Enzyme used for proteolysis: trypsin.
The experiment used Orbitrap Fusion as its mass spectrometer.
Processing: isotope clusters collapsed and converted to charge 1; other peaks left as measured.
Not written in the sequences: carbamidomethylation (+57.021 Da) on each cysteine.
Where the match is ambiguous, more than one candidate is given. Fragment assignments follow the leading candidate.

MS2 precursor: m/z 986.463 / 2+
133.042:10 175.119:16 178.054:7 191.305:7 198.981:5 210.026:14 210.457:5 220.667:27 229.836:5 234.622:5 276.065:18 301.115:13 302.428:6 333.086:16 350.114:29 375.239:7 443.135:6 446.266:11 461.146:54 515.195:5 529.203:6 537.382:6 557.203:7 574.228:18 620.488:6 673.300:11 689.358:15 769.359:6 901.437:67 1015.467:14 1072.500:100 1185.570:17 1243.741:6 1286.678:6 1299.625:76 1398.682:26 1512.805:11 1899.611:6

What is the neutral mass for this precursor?
From (m/z − 1.00728) × 2 we get 1970.911 Da.

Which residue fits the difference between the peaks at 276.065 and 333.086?
Observed difference: 57.021. Matching residue: glycine (G). Residue mass: 57.021.

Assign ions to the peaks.
m/z 175.119: y_1 +R
m/z 375.239: y_3 +SI
m/z 446.266: y_4 +A
m/z 689.358: y_6 +NE
m/z 901.437: y_8 +PD
m/z 1015.467: y_9 +N
m/z 1072.500: y_10 +G
m/z 1185.570: y_11 +I
m/z 1299.625: y_12 +N
m/z 1398.682: y_13 +V
m/z 276.065: b_2 +CD
m/z 333.086: b_3 +G
m/z 461.146: b_4 +Q
m/z 574.228: b_5 +I
m/z 673.300: b_6 +V
m/z 443.135: b_4-H2O
m/z 557.203: b_5-NH3
m/z 133.042: a_1
m/z 301.115: internal DGQ

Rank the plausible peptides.
* CDGQIVNIGNPDNEASIR, secure, 99%